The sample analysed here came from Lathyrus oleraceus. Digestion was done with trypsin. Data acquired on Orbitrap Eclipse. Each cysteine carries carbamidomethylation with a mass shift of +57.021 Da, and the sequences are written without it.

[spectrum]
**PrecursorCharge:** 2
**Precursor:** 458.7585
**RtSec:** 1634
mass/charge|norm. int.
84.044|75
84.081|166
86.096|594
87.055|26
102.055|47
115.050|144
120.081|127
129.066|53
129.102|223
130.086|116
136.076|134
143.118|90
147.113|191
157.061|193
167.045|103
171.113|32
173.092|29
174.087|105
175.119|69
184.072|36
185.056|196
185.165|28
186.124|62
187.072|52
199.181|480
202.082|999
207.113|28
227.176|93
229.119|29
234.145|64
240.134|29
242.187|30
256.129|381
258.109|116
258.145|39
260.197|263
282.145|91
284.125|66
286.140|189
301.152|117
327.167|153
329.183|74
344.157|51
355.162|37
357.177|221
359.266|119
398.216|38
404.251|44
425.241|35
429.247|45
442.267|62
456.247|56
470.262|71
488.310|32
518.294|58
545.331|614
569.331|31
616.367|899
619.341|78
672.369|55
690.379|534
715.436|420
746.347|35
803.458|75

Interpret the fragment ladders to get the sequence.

The 2+ precursor at m/z 458.7585 corresponds to a neutral mass of 915.502 Da.

We read the y series from the C-terminus, starting from water plus a proton (19.018):
y1 147.113: +128.095 = K
y2 260.197: +113.084 = L/I
y3 359.266: +99.069 = V
y4 488.310: +129.044 = E
y5 545.331: +57.021 = G
y6 616.367: +71.036 = A
y7 715.436: +99.069 = V
Last y ion to MH+: 201.07 = perhaps N + S (order unknown)

b-ion series, N-terminus onward, starting at 1.007 (a proton):
b2 202.082: +201.075 = perhaps N + S (order unknown)
b3 301.152: +99.070 = V

Result: [201.075]VAGEVLK, incomplete where a mass is shown. L is written for L/I.

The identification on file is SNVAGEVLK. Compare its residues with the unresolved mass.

SN weighs 201.075, for the gap of 201.075.
Peptide mass: 915.503 Da (calculated).

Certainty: high
Ion assignments: 84.04 (E-H2O immonium), 84.08 (K-NH3 immonium), 86.10 (L/I immonium), 87.06 (N immonium), 102.06 (E immonium), 129.07 (int AG), 129.10 (y(1)-H2O+), 130.09 (y(1)-NH3+), 143.12 (int VA-CO), 147.11 (y(1)+), 171.11 (int VA), 174.09 (a(2)+), 184.07 (b(2)-H2O+), 185.06 (b(2)-NH3+), 187.07 (int GE), 202.08 (b(2)+), 229.12 (int EV), 242.19 (y(2)-H2O+), 258.11 (int AGE), 260.20 (y(2)+), 284.13 (b(3)-NH3+), 286.14 (int GEV), 301.15 (b(3)+), 355.16 (b(4)-NH3+), 357.18 (int VAGE), 359.27 (y(3)+), 488.31 (y(4)+), 545.33 (y(5)+), 616.37 (y(6)+), 715.44 (y(7)+)